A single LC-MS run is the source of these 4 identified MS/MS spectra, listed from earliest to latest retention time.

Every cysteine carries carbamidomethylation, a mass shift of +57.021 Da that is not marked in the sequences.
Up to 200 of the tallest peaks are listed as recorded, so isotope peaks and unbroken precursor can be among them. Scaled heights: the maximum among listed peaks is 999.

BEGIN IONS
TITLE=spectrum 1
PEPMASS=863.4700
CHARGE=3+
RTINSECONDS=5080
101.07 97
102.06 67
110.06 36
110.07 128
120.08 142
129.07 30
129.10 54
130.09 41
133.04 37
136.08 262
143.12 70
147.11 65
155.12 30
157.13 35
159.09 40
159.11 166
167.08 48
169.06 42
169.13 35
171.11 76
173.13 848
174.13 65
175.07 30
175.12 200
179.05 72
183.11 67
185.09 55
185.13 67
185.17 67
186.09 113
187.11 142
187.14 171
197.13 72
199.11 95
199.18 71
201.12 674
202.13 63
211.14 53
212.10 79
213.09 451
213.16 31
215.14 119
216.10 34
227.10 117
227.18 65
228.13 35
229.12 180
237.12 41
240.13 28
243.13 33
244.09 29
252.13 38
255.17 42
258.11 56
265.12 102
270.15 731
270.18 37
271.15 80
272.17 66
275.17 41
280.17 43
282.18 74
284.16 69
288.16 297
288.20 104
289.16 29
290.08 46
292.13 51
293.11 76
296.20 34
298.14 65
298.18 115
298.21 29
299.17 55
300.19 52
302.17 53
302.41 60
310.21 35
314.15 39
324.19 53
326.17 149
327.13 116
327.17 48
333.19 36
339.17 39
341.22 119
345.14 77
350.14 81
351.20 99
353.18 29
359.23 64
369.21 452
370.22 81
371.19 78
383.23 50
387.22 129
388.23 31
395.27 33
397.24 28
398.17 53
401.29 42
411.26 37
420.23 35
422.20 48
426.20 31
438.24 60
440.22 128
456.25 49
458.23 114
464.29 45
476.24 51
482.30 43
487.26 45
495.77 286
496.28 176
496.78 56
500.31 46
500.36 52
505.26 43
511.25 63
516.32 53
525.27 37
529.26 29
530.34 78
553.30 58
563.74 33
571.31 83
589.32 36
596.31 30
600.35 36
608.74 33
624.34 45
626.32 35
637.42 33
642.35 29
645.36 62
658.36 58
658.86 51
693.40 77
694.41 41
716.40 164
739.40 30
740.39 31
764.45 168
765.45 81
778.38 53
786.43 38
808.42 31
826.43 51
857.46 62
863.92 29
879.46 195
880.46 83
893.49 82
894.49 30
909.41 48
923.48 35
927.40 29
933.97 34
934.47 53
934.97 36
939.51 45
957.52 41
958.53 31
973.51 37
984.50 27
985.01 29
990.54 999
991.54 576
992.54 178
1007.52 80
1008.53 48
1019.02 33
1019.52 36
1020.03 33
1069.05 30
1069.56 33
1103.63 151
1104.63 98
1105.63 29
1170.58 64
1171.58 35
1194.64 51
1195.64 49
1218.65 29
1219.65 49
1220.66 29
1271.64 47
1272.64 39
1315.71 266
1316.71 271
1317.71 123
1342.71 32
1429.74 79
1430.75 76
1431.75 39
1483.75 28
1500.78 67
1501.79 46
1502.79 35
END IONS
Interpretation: SLSVLSSSTIIANPDIPEAYK[GG]LR (prob. 0.99)
Mods: a diglycine remnant of ubiquitin on K21
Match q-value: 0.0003
Protein's organism: Homo sapiens
Observed mass: 2587.388 Da
Order not shown by the fragments: S1-L2, S6-I11
Explained peaks:
| m/z | ion |
|---|---|
| 102.06 | imm E |
| 136.08 | imm Y |
| 157.13 | internal-IA-28 |
| 159.11 | internal-SV-28 |
| 173.13 | a_2 |
| 174.13 | a_2 isotope |
| 175.07 | internal-SS |
| 175.12 | y_1 |
| 183.11 | b_2-18 |
| 185.09 | internal-PD-28 |
| 185.13 | internal-IA |
| 185.17 | internal-VL-28 |
| 186.09 | internal-AN |
| 187.11 | internal-SV |
| 187.14 | internal-TI-28 |
| 197.13 | internal-TI-18 |
| 199.11 | internal-PE-28 |
| 199.18 | internal-II-28 |
| 201.12 | b_2 |
| 202.13 | b_2 isotope |
| 211.14 | internal-IP |
| 212.10 | internal-NP |
| 213.09 | internal-PD |
| 213.16 | internal-VL |
| 215.14 | internal-TI |
| 227.10 | internal-PE |
| 227.18 | internal-II |
| 229.12 | internal-DI |
| 270.15 | b_3-18 |
| 271.15 | b_3-18 isotope |
| 282.18 | internal-LSV-18 |
| 284.16 | internal-STI-18 |
| 288.16 | b_3 |
| 288.20 | y_2 |
| 289.16 | b_3 isotope |
| 298.14 | internal-PEA |
| 298.21 | internal-IIA |
| 299.17 | internal-IAN |
| 300.19 | internal-LSV |
| 302.17 | internal-STI |
| 326.17 | internal-PDI |
| 327.13 | internal-NPD |
| 327.17 | internal-PDI isotope |
| 359.23 | a_4 |
| 369.21 | b_4-18 |
| 370.22 | b_4-18 isotope |
| 387.22 | b_4 |
| 388.23 | b_4 isotope |
| 398.17 | internal-ANPD |
| 438.24 | y_6-18(2+) |
| 440.22 | internal-NPDI |
| 482.30 | b_5-18 |
| 487.26 | y_7-17(2+) |
| 495.77 | y_7(2+) |
| 496.28 | y_7(2+) isotope |
| 496.78 | y_7(2+) 2nd isotope |
| 500.31 | b_5 |
| 530.34 | y_3 |
| 658.36 | y_10(2+) |
| 658.86 | y_10(2+) isotope |
| 693.40 | y_4 |
| 694.41 | y_4 isotope |
| 764.45 | y_5 |
| 765.45 | y_5 isotope |
| 857.46 | parent-18(3+) |
| 893.49 | y_6 |
| 894.49 | y_6 isotope |
| 957.52 | b_10-18 |
| 958.53 | b_10-18 isotope |
| 973.51 | y_7-17 |
| 990.54 | y_7 |
| 991.54 | y_7 isotope |
| 992.54 | y_7 2nd isotope |
| 1103.63 | y_8 |
| 1104.63 | y_8 isotope |
| 1105.63 | y_8 2nd isotope |
| 1194.64 | y_21(2+) |
| 1218.65 | y_9 |
| 1315.71 | y_10 |
| 1316.71 | y_10 isotope |
| 1317.71 | y_10 2nd isotope |
| 1429.74 | y_11 |
| 1430.75 | y_11 isotope |
| 1431.75 | y_11 2nd isotope |
| 1483.75 | y_12-17 |
| 1500.78 | y_12 |
| 1501.79 | y_12 isotope |
| 1502.79 | y_12 2nd isotope |

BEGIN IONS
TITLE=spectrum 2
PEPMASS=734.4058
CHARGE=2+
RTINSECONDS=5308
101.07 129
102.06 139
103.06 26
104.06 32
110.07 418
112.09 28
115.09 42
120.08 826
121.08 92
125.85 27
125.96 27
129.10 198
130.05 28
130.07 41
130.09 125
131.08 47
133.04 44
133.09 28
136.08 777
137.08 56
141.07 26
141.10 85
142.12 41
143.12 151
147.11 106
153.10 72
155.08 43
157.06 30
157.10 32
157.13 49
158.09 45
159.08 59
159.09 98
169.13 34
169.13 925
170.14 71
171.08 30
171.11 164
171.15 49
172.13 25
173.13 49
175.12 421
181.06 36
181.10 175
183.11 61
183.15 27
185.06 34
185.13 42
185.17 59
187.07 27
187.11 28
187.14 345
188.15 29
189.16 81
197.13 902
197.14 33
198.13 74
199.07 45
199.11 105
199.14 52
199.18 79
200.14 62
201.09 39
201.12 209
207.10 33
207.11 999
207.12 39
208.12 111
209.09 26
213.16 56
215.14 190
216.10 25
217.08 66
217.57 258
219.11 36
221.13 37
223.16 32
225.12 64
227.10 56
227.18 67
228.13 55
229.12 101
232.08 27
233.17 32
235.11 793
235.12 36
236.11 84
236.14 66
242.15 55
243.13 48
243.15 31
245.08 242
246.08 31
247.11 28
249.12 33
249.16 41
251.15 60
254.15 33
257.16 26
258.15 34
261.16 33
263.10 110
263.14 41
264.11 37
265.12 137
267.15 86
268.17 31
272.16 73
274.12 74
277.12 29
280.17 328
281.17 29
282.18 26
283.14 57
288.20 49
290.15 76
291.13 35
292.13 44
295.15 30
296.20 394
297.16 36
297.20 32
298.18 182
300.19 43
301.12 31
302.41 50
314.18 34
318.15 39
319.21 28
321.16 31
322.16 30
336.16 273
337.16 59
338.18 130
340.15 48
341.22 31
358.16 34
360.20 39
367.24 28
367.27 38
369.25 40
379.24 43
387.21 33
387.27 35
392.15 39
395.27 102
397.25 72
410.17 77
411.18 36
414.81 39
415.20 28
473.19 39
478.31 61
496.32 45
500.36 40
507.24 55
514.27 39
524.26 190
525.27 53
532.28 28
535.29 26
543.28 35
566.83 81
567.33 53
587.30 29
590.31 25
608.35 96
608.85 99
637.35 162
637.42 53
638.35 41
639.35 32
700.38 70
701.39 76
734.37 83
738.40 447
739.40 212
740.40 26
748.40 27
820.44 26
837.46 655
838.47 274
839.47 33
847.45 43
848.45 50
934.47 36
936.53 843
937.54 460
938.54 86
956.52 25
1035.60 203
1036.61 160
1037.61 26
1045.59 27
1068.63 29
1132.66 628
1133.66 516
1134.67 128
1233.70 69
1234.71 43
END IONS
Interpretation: AYTPVVVTLWYR (prob. 0.99)
Mods: none
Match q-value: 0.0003
Protein's organism: Homo sapiens
Observed mass: 1466.797 Da
Order not shown by the fragments: A1-Y2
Explained peaks:
| m/z | ion |
|---|---|
| 112.09 | imm R-17 |
| 136.08 | imm Y |
| 137.08 | imm Y isotope |
| 158.09 | y_1-17 |
| 159.09 | imm W |
| 169.13 | internal-PV-28 |
| 170.14 | internal-PV-28 isotope |
| 171.11 | internal-TP-28 |
| 171.15 | internal-VV-28 |
| 173.13 | internal-VT-28 |
| 175.12 | y_1 |
| 181.10 | internal-TP-18 |
| 183.11 | internal-VT-18 |
| 187.14 | internal-TL-28 |
| 188.15 | internal-TL-28 isotope |
| 197.13 | internal-PV |
| 198.13 | internal-PV isotope |
| 199.11 | internal-TP |
| 199.14 | internal-VV |
| 201.12 | internal-VT |
| 207.11 | a_2 |
| 208.12 | a_2 isotope |
| 215.14 | internal-TL |
| 235.11 | b_2 |
| 236.11 | b_2 isotope |
| 247.11 | internal-YT-18 |
| 265.12 | internal-YT |
| 280.17 | internal-TPV-18 |
| 281.17 | internal-TPV-18 isotope |
| 282.18 | internal-VVT-18 |
| 296.20 | internal-PVV |
| 297.20 | internal-PVV isotope |
| 298.18 | internal-TPV |
| 300.19 | internal-VVT |
| 318.15 | b_3-18 |
| 321.16 | y_2-17 |
| 336.16 | b_3 |
| 337.16 | b_3 isotope |
| 338.18 | y_2 |
| 395.27 | internal-PVVV |
| 397.25 | internal-TPVV |
| 415.20 | b_4-18 |
| 496.32 | internal-PVVVT |
| 507.24 | y_3-17 |
| 514.27 | b_5-18 |
| 524.26 | y_3 |
| 525.27 | y_3 isotope |
| 532.28 | b_5 |
| 566.83 | y_9(2+) |
| 567.33 | y_9(2+) isotope |
| 608.35 | y_10-18(2+) |
| 608.85 | y_10-17(2+) |
| 637.35 | y_4 |
| 638.35 | y_4 isotope |
| 639.35 | y_4 2nd isotope |
| 738.40 | y_5 |
| 739.40 | y_5 isotope |
| 740.40 | y_5 2nd isotope |
| 820.44 | y_6-17 |
| 837.46 | y_6 |
| 838.47 | y_6 isotope |
| 839.47 | y_6 2nd isotope |
| 936.53 | y_7 |
| 937.54 | y_7 isotope |
| 938.54 | y_7 2nd isotope |
| 1035.60 | y_8 |
| 1036.61 | y_8 isotope |
| 1037.61 | y_8 2nd isotope |
| 1132.66 | y_9 |
| 1133.66 | y_9 isotope |
| 1134.67 | y_9 2nd isotope |
| 1233.70 | y_10 |
| 1234.71 | y_10 isotope |

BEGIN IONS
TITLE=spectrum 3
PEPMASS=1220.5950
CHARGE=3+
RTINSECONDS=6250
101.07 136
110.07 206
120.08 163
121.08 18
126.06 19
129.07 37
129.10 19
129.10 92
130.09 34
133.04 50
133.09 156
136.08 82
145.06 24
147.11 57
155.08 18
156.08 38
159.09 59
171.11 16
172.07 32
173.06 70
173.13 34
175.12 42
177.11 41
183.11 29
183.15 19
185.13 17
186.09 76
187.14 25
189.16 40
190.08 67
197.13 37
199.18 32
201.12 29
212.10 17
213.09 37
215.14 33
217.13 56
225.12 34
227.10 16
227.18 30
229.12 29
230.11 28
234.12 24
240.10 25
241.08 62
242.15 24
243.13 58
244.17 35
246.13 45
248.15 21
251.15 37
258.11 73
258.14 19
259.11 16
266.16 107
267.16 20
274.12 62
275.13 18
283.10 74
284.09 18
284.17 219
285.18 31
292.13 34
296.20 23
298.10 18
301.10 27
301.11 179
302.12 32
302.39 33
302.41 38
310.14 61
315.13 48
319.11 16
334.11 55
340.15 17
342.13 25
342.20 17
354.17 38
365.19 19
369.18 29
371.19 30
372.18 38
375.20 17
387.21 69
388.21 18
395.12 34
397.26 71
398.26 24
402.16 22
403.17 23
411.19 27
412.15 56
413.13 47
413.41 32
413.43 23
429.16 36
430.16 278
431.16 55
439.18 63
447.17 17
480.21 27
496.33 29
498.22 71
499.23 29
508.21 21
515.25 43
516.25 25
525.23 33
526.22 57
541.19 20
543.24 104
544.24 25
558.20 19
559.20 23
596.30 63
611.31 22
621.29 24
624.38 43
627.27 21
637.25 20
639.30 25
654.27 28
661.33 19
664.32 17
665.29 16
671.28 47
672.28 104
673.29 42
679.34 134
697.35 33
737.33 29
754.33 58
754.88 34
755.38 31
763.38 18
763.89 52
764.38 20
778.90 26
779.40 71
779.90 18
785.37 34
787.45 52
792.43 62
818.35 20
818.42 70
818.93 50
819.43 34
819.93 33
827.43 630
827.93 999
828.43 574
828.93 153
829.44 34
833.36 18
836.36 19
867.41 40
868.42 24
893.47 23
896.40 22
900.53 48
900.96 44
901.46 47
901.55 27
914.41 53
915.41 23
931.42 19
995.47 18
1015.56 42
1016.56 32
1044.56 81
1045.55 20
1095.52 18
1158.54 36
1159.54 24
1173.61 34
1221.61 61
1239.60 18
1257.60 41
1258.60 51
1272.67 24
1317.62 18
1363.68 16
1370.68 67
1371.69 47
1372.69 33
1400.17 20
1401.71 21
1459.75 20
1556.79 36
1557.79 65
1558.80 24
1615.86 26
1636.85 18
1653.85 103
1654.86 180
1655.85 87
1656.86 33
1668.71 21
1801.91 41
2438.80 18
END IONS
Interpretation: DGQEIELECGTQLCLLFPPDESIDLYQVIHK (prob. 0.99)
Mods: only the fixed ones
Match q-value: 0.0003
Protein's organism: Homo sapiens
Observed mass: 3658.763 Da
Order not shown by the fragments: D1-G2, C9-L16, D20-I23
Explained peaks:
| m/z | ion |
|---|---|
| 101.07 | imm Q |
| 110.07 | imm H |
| 120.08 | imm F |
| 121.08 | imm F isotope |
| 129.10 | y_1-18 |
| 130.09 | y_1-17 |
| 133.04 | imm C(cam) |
| 136.08 | imm Y |
| 145.06 | a_2 |
| 147.11 | y_1 |
| 173.06 | b_2 |
| 266.16 | y_2-18 |
| 267.16 | y_2-18 isotope |
| 283.10 | b_3-18 |
| 284.09 | b_3-17 |
| 284.17 | y_2 |
| 285.18 | y_2 isotope |
| 301.10 | internal-CGT-18 |
| 301.11 | b_3 |
| 302.12 | b_3 isotope |
| 310.14 | internal-PPD |
| 315.13 | internal-GQE |
| 319.11 | internal-CGT |
| 342.13 | internal-PDE |
| 342.20 | internal-IDL |
| 354.17 | internal-EIE-18 |
| 371.19 | internal-QEI |
| 372.18 | internal-EIE |
| 387.21 | internal-LCL |
| 388.21 | internal-LCL isotope |
| 397.26 | y_3 |
| 398.26 | y_3 isotope |
| 402.16 | a_4 |
| 403.17 | internal-LEC |
| 412.15 | b_4-18 |
| 413.13 | b_4-17 |
| 430.16 | b_4 |
| 431.16 | b_4 isotope |
| 439.18 | internal-PPDE |
| 447.17 | internal-CGTQ |
| 496.33 | y_4 |
| 515.25 | a_5 |
| 516.25 | a_5 isotope |
| 525.23 | b_5-18 |
| 526.22 | b_5-17 |
| 543.24 | b_5 |
| 544.24 | b_5 isotope |
| 624.38 | y_5 |
| 639.30 | internal-PPDESI |
| 654.27 | b_6-18 |
| 672.28 | b_6 |
| 673.29 | b_6 isotope |
| 778.90 | y_13(2+) |
| 785.37 | b_7 |
| 787.45 | y_6 |
| 818.42 | y_14-18(2+) |
| 818.93 | y_14-18(2+) isotope |
| 819.43 | y_14-18(2+) 2nd isotope |
| 819.93 | y_14-18(2+) 3rd isotope |
| 827.43 | y_14(2+) |
| 827.93 | y_14(2+) isotope |
| 828.43 | y_14(2+) 2nd isotope |
| 828.93 | y_14(2+) 3rd isotope |
| 896.40 | b_8-18 |
| 900.53 | y_7 |
| 900.96 | y_15(2+) |
| 901.46 | y_15(2+) isotope |
| 914.41 | b_8 |
| 915.41 | b_8 isotope |
| 1015.56 | y_8 |
| 1016.56 | y_8 isotope |
| 1459.75 | y_12 |
| 1556.79 | y_13 |
| 1557.79 | y_13 isotope |
| 1558.80 | y_13 2nd isotope |
| 1653.85 | y_14 |
| 1654.86 | y_14 isotope |
| 1655.85 | y_14 2nd isotope |
| 1656.86 | y_14 3rd isotope |

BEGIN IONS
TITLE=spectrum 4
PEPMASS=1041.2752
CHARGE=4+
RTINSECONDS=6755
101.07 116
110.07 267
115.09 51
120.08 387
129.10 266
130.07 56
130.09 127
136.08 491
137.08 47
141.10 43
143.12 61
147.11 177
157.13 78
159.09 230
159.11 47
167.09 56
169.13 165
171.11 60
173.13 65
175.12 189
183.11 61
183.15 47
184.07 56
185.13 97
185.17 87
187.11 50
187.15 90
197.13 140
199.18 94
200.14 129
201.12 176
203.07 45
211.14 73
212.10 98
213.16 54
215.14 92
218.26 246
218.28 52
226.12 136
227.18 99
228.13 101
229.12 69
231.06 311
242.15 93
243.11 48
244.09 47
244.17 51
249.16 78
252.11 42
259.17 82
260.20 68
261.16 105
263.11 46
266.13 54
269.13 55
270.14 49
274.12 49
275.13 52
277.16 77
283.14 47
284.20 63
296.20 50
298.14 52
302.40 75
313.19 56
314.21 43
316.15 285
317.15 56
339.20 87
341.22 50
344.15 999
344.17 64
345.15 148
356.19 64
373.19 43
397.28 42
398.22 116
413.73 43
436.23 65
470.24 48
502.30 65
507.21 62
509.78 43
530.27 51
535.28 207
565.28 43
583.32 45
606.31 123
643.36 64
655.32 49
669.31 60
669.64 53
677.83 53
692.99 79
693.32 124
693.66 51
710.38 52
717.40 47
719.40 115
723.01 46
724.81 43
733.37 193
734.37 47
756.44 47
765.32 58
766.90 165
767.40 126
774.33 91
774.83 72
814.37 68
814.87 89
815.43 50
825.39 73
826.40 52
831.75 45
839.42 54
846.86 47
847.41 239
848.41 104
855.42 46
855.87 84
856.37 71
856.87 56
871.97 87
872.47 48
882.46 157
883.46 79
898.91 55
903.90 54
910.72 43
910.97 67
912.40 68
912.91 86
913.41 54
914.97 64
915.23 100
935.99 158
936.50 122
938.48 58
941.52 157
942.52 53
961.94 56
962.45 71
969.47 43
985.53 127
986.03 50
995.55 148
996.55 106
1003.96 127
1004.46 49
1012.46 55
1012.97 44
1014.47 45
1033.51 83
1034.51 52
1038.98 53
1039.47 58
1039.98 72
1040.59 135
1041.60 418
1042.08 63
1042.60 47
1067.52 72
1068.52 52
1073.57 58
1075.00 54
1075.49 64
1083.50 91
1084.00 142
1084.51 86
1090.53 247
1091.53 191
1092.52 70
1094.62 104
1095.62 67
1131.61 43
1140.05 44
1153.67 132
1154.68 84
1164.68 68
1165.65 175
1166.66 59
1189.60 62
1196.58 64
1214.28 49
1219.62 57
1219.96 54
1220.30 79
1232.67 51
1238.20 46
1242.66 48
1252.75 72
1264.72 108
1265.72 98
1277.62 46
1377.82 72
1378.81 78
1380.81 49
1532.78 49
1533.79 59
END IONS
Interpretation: DDLYPNGSGNGSAESSHFFAYLVTAAILVAVLYIAHHNK (prob. 0.90)
Mods: none
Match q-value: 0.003
Protein's organism: Homo sapiens
Observed mass: 4161.072 Da
Order not shown by the fragments: P5-L28
Explained peaks:
| m/z | ion |
|---|---|
| 110.07 | imm H |
| 120.08 | imm F |
| 129.10 | y_1-18 |
| 130.09 | y_1-17 |
| 136.08 | imm Y |
| 137.08 | imm Y isotope |
| 147.11 | y_1 |
| 203.07 | a_2 |
| 231.06 | b_2 |
| 261.16 | y_2 |
| 269.13 | internal-PNG |
| 284.20 | internal-LVA |
| 296.20 | internal-LVT-18 |
| 314.21 | internal-LVT |
| 316.15 | a_3 |
| 317.15 | a_3 isotope |
| 344.15 | b_3 |
| 345.15 | b_3 isotope |
| 397.28 | internal-AILV |
| 398.22 | y_3 |
| 507.21 | b_4 |
| 535.28 | y_4 |
| 606.31 | y_5 |
| 719.40 | y_6 |
| 882.46 | y_7 |
| 883.46 | y_7 isotope |
| 995.55 | y_8 |
| 996.55 | y_8 isotope |
| 1094.62 | y_9 |
| 1095.62 | y_9 isotope |
| 1165.65 | y_10 |
| 1166.66 | y_10 isotope |
| 1264.72 | y_11 |
| 1265.72 | y_11 isotope |

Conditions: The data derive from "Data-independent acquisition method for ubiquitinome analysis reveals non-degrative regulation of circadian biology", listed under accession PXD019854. The material is from Homo sapiens. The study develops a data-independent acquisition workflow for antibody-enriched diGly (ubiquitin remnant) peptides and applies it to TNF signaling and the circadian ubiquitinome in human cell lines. Lysis in SDC buffer, reduction/alkylation, trypsin/LysC digestion; basic reversed-phase fractionation into 96 fractions concatenated into pools; K-ε-GG antibody diGly enrichment; nanoLC (50 cm C18) on Q Exactive HF-X, DDA Top12 HCD for library. The sample: strain: U2OS; material: cells; treatment: MG132 (proteasome inhibitor); dose: 10 µM; time: 4 h; medium: DMEM with 10% fetal bovine serum; extract: diGly (K-ε-GG) antibody enrichment; fraction: pool P2. Proteins were cut into peptides with trypsin. Fragmentation = HCD.